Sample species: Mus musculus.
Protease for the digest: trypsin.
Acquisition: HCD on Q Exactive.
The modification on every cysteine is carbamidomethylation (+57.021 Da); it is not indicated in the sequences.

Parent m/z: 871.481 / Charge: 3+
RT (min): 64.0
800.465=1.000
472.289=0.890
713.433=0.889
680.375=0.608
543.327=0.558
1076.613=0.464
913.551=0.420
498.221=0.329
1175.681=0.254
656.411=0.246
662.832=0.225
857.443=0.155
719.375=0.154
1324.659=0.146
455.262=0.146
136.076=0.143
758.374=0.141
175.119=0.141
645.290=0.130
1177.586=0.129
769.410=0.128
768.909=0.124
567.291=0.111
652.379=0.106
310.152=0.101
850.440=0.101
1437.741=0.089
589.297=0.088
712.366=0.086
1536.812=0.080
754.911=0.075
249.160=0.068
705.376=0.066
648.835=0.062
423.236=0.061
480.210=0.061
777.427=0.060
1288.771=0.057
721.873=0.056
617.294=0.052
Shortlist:
1. TAHISGLPPSTDFIVYLSGIAPSIR 99%
Elemental formula: C120H190N30O35
Calculated mass: 2611.4010 Da
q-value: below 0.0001
Neutral mass: 2611.421 Da
Order not shown by the fragments: T1-H3, S5-G6, P9-D12, P22-I24
Matched peaks: [(175.119, "y1 +R"), (472.289, "y4 +PSI"), (543.327, "y5 +A"), (656.411, "y6 +I"), (713.433, "y7 +G"), (800.465, "y8 +S"), (913.551, "y9 +L"), (1076.613, "y10 +Y"), (1175.681, "y11 +V"), (1288.771, "y12 +I"), (310.152, "b3 +TAH"), (423.236, "b4 +I"), (567.291, "b6 +SG"), (680.375, "b7 +L"), (777.427, "b8 +P"), (1177.586, "b12"), (589.297, "b12^2"), (1324.659, "b13 +F"), (662.832, "b13^2"), (1437.741, "b14 +I"), (719.375, "b14^2"), (1536.812, "b15 +V"), (768.909, "b15^2"), (850.440, "b16^2 +Y"), (455.262, "y4-NH3"), (652.379, "a7"), (498.221, "PPSTD internal"), (645.290, "PPSTDF internal"), (136.076, "imm. Y"), (769.410, "b15^2 M+1")]